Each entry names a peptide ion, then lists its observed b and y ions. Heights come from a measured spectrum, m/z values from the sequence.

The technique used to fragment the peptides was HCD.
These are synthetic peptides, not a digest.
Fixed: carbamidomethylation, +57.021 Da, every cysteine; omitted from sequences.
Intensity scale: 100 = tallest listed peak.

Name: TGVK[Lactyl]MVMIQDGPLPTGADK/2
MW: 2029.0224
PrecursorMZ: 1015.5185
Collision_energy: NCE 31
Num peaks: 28
147.11 5 y1
159.08 5 b2
258.14 7 b3
262.14 9 y2
333.18 9 y3
390.20 16 y4
458.26 51 b4
491.25 3 y5
530.78 3 b9(2+)
588.29 100 b10(2+)
588.30 100 y6
589.30 43 b5
688.37 37 b6
701.38 1 y7
798.44 16 y8
819.41 23 b7
855.46 47 y9
886.95 4 y16(2+)
932.49 15 b8
970.48 26 y10
1098.54 23 y11
1175.58 4 b10
1211.63 35 y12
1342.67 52 y13
1441.74 34 y14
1442.74 19 b13
1572.78 20 y15
1928.98 2 y18

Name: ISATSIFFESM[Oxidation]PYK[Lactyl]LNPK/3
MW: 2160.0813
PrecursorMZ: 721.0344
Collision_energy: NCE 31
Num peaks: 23
147.11 29 y1
201.12 42 b2
244.17 44 y2
272.16 8 b3
336.21 1 y5(2+)
358.21 21 y3
373.21 13 b4
460.24 27 b5
466.27 38 y7(2+)
471.29 10 y4
573.32 4 b6
583.30 7 y9(2+)
671.41 7 y5
834.47 7 y6
867.46 1 b8
902.45 1 b15(2+)
931.52 100 y7
945.47 1 y15(2+)
980.99 1 y16(2+)
996.50 1 b9
1165.59 5 y9
1294.63 3 y10
1441.70 2 y11

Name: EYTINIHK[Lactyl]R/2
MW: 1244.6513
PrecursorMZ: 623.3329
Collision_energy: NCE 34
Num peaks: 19
175.12 20 y1
293.11 17 b2
313.19 2 y4(2+)
370.21 10 y5(2+)
375.24 18 y2
394.16 11 b3
426.76 6 y6(2+)
477.28 10 y7(2+)
512.29 53 y3
558.81 5 y8(2+)
621.29 2 b5
625.38 33 y4
734.37 1 b6
739.42 100 y5
852.51 38 y6
871.43 1 b7
953.55 54 y7
1071.55 1 b8
1116.62 7 y8

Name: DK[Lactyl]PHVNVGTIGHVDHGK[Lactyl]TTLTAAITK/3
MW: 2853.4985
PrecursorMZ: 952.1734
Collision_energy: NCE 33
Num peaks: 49
147.11 31 y1
248.16 100 y2
316.15 48 b2
361.24 29 y3
413.20 12 b3
432.28 20 y4
503.32 16 y5
550.26 39 b4
604.37 15 y6
649.33 31 b5
657.37 25 y12(2+)
664.34 14 b12(2+)
713.88 8 b13(2+)
714.89 10 y13(2+)
717.45 5 y7
763.37 16 b6
764.42 12 y14(2+)
771.39 15 b14(2+)
818.50 6 y8
832.95 9 y15(2+)
839.92 9 b15(2+)
861.46 30 y16(2+)
862.44 16 b7
918.00 6 y17(2+)
919.46 4 b8
919.55 11 y9
968.49 26 b17(2+)
997.04 55 y19(2+)
1019.01 8 b18(2+)
1020.51 10 b9
1046.57 21 y20(2+)
1069.53 12 b19(2+)
1103.59 72 y21(2+)
1119.66 7 y10
1126.08 9 b20(2+)
1153.13 46 y22(2+)
1176.68 28 y11
1190.62 24 b11
1212.12 19 b22(2+)
1221.66 21 y23(2+)
1247.64 37 b23(2+)
1270.18 42 y24(2+)
1304.18 7 b24(2+)
1313.74 30 y12
1426.74 6 b13
1428.77 25 y13
1527.84 5 y14
1541.77 7 b14
1721.92 7 y16

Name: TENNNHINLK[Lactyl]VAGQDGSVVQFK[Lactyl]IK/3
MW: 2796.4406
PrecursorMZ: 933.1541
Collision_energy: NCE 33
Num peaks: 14
147.11 43 y1
231.10 17 b2
260.20 26 y2
460.31 53 y3
607.38 88 y4
735.44 75 y5
834.51 100 y6
1020.61 28 y8
1077.63 68 y9
1192.66 64 y10
1320.72 20 y11
1377.74 53 y12
1448.77 42 y13
1547.84 10 y14

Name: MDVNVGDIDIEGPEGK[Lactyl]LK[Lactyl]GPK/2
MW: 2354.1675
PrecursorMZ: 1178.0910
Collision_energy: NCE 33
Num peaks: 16
147.11 14 y1
247.07 34 b2
301.19 34 y3
346.14 31 b3
460.19 73 b4
501.30 42 y4
559.25 48 b5
614.39 30 y5
871.52 24 y7
1097.62 39 y9
1154.64 100 y10
1283.68 53 y11
1396.77 25 y12
1511.80 50 y13
1624.88 26 y14
1796.93 26 y16

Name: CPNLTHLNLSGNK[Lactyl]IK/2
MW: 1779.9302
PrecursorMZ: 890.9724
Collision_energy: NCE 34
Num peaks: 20
147.11 39 y1
260.20 44 y2
460.31 24 y3
574.36 10 y4
598.34 17 y10(2+)
604.30 3 b11(2+)
631.38 34 y5
648.87 9 y11(2+)
705.41 5 y12(2+)
718.41 58 y6
762.43 14 y13(2+)
810.96 22 y14(2+)
831.49 31 y7
945.54 91 y8
1058.62 70 y9
1195.68 100 y10
1207.59 16 b11
1296.73 91 y11
1409.81 21 y12
1523.85 14 y13

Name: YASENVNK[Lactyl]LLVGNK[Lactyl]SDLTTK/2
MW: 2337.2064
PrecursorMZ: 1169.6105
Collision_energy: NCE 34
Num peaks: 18
147.11 11 y1
235.11 13 b2
248.16 7 y2
322.14 9 b3
349.21 19 y3
462.29 23 y4
565.23 8 b5
577.32 13 y5
664.29 13 b6
664.35 23 y6
978.51 6 y8
1035.53 100 y9
1091.54 9 b9
1134.60 51 y10
1247.68 45 y11
1360.77 38 y12
1560.88 7 y13
1674.93 18 y14